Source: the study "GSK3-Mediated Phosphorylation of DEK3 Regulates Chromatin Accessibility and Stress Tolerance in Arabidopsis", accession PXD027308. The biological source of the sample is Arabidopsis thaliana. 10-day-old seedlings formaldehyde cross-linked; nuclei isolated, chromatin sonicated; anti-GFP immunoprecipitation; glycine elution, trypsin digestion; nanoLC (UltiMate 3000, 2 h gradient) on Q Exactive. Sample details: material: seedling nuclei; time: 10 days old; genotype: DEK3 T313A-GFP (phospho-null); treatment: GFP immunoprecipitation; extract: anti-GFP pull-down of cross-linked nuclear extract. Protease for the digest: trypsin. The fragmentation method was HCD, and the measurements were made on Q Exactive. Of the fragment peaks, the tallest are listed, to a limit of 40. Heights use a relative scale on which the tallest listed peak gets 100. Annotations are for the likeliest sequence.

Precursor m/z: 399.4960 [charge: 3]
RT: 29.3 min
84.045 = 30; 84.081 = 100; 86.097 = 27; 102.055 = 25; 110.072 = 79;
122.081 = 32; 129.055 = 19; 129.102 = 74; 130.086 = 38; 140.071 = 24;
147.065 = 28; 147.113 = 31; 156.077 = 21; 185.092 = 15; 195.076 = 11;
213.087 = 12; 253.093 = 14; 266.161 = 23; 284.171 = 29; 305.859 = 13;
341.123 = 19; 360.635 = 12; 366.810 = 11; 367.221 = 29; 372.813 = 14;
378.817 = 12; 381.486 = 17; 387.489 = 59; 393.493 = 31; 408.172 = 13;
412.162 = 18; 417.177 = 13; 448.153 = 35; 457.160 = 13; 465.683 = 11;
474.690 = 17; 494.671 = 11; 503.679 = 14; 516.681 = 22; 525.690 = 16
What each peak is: nothing assigned
Candidate: unidentified
Precursor neutral mass: 1195.466 Da